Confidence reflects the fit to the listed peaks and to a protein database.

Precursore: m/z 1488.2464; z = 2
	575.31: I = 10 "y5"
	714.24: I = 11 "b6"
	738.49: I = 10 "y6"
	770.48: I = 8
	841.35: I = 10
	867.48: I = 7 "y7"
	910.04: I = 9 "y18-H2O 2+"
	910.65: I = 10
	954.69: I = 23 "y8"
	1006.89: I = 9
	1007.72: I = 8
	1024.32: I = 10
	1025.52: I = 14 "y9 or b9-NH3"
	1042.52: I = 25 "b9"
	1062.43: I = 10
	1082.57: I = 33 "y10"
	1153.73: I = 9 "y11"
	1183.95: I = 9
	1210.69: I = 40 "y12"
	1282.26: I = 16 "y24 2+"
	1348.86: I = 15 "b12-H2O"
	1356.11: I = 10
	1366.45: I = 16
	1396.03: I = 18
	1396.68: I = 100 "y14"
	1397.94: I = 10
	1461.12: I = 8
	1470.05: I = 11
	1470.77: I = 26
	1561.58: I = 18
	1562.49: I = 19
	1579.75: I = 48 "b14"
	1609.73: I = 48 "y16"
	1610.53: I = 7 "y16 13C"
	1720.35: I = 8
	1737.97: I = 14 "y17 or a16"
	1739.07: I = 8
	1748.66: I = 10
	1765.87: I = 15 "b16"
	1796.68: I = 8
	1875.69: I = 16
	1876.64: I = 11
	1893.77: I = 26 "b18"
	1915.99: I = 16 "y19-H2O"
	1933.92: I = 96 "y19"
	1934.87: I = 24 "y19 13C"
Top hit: SLLVWDLTNPVQNVGEGAGASEYGVPFR
Posterior probability: 99%
PTMs: none; Elemental formula: C134H203N35O42; Calculated mass: 2974.4825 Da; Error: -1.4 ppm; Intensity explained: 69%; Bond coverage: 12 of 27; Protein: Small ribosomal subunit protein RACK1z (RACK1A, P49027); Protein positions: 42-69; Protein's organism: Oryza sativa; Neutral mass: 2974.478 Da

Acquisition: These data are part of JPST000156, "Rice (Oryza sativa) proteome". The biological material was derived from Oryza sativa. The sample: material: undifferentiated cultured cells; extract: tryptic digest. The proteins underwent trypsin digestion. What were the spectra measured on? LTQ Orbitrap. Fragment tolerance: 0.5 m/z.